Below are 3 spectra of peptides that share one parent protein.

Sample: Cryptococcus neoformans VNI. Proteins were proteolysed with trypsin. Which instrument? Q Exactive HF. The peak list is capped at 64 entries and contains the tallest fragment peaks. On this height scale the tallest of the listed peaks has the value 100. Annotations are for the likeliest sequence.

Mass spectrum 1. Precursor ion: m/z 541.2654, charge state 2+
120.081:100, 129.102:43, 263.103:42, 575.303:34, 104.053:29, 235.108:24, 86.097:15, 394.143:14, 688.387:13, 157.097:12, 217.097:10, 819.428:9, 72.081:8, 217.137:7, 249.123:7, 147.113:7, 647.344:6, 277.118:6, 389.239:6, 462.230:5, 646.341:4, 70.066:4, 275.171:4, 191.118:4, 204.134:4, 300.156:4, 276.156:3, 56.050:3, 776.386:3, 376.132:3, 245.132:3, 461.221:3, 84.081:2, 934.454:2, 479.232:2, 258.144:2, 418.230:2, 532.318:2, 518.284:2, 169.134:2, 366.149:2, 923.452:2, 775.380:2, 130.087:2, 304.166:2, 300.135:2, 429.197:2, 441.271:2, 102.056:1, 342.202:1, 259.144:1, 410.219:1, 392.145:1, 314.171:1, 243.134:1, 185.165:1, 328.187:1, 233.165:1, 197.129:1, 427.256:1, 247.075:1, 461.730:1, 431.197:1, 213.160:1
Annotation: y1 +K (147.113), y2 +E (276.156), y3 +L (389.239), y4 +E (518.284), y5 +G (575.303), y6 +I (688.387), y7 +M (819.428), y7++ (410.219), y8 +D (934.454), b2 +FD (263.103), b3 +M (394.143), y1-H2O (129.102), y1-NH3 (130.087), y2-H2O (258.144), b3-H2O (376.132), a2 (235.108), a3 (366.149), int(MI-CO) (217.137), int(EL) (243.134), int(MI) (245.132), int(DM) (247.075), int(IGE) (300.156), int(GELE) (429.197), int(MIGE) (431.197), immonium K-NH3 (84.081), immonium L/I (86.097), immonium E (102.056), immonium M (104.053), immonium F (120.081)
Top candidate: FDMIGELEK - 0.99

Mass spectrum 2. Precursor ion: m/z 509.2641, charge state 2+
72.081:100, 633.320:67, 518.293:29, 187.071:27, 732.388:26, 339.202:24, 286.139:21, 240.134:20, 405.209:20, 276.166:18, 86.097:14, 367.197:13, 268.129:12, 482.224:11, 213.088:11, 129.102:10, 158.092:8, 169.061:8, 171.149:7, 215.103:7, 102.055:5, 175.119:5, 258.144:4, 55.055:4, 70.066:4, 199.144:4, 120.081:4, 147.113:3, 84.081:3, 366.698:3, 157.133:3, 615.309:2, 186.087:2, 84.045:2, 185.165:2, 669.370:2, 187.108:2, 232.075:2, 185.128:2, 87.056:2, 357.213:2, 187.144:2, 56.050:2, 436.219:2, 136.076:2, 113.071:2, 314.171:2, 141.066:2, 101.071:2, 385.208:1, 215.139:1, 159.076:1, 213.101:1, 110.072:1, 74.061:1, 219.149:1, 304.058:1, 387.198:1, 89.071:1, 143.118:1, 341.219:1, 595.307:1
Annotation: y1 +R (175.119), y2 +T (276.166), y3 +E (405.209), y4 +L (518.293), y5 +D (633.320), y6 +V (732.388), y6++ (366.698), b2 +EG (187.071), b3 +V (286.139), b4 +V (385.208), y1-NH3 (158.092), y3-H2O (387.198), y5-H2O (615.309), b2-H2O (169.061), b3-H2O (268.129), b4-H2O (367.197), b5-H2O (482.224), b6-H2O (595.307), a1 (102.055), a2 (159.076), a3 (258.144), a4 (357.213), int(VV-CO) (171.149), int(VD-CO) (187.108), int(VV) (199.144), int(VD) (215.103), int(VVD) (314.171), immonium V (72.081), immonium T (74.061), immonium E-H2O (84.045), immonium L/I (86.097)
Top candidate: EGVVDLETR - 0.99

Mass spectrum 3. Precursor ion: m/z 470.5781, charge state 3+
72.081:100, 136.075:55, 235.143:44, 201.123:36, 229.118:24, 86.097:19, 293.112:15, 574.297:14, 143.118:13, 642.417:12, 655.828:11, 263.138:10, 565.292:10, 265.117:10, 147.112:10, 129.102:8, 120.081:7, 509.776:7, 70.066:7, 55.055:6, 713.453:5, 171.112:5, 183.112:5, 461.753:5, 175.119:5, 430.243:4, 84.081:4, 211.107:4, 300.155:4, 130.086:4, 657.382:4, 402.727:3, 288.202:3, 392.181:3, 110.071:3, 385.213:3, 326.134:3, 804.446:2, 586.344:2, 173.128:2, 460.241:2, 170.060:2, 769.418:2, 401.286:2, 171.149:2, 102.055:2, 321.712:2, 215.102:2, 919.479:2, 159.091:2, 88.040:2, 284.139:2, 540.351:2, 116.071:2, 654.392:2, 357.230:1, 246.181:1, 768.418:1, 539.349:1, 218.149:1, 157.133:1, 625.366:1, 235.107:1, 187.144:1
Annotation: y1 +K (147.112), y3 +PW (430.243), y4 +R (586.344), y5 +A (657.382), y6 +F (804.446), y6++ (402.727), y7 +D (919.479), y7++ (460.241), y8++ +V (509.776), y9++ +E (574.297), y10++ +Y (655.828), b2 +VY (263.138), b3 +E (392.181), y1-H2O (129.102), y1-NH3 (130.086), y9-H2O++ (565.292), a2 (235.143), int(EV-CO) (201.123), int(EV-H2O) (211.107), int(VD) (215.102), int(EV) (229.118), int(YE-CO) (265.117), int(PW) (284.139), int(YE) (293.112), immonium P (70.066), immonium V (72.081), immonium K-NH3 (84.081), immonium D (88.040), immonium E (102.055), immonium F (120.081), immonium Y (136.075), immonium W (159.091)
Top candidate: VYEVDFARPWK - 0.99

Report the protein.
Lysine--tRNA ligase (CNAG_04179, J9VU49).

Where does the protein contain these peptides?
EGVVDLETR (247-255), VYEVDFARPWK (413-423), FDMIGELEK (425-433).

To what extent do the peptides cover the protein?
5% coverage, from 29 of 630 residues.